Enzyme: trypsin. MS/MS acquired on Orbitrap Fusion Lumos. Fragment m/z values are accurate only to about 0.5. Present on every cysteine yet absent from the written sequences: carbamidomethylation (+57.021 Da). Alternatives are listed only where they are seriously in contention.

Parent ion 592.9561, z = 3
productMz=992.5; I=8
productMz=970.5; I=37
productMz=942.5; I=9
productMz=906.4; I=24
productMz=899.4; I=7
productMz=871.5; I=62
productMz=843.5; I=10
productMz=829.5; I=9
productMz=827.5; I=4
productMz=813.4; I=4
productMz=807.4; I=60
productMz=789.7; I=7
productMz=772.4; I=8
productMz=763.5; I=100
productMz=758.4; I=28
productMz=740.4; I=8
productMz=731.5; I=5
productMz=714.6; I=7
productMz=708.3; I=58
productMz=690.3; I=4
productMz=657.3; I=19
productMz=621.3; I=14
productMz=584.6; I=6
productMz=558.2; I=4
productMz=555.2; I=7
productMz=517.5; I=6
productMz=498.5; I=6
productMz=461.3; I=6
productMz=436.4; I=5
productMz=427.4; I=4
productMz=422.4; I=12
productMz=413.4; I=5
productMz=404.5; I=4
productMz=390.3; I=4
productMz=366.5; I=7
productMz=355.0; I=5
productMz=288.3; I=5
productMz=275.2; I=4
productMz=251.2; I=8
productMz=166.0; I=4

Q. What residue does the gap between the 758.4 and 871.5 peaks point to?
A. Difference 113.1, in line with leucine or isoleucine (L/I) (residue mass 113.1).

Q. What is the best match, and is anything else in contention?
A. VNRDGDTLVVSCADGAK (0.99)

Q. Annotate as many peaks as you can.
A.
871.5  b8
807.4  y8
708.3  y7
970.5  b9
758.4  b7
906.4  y9
657.3  b6
621.3  y6
843.5  a8
942.5  a9
740.4  b7-H2O
461.3  y5
436.4  b8(2+)
275.2  y3
427.4  b8-H2O(2+)
390.3  y4
690.3  y7-H2O